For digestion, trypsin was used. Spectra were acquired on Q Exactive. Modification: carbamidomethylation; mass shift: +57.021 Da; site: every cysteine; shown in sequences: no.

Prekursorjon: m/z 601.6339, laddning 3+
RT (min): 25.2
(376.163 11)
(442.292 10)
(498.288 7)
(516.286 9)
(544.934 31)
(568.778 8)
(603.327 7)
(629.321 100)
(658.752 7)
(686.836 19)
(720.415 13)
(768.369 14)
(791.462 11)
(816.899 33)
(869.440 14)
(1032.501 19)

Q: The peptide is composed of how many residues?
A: 14 residues.

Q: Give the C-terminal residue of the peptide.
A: R, arginine.

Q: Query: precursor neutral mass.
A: 1801.880 Da, calculated as (m/z − 1.00728) × 3.

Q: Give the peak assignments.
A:
m/z 603.327: y4
m/z 869.440: y6
m/z 1032.501: y7
m/z 629.321: y9++
m/z 686.836: y10++
m/z 768.369: y11++
m/z 816.899: y12++
m/z 544.934: y12+++

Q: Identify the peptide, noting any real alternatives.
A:
  AVPYDPKYHEEWIR: 0.99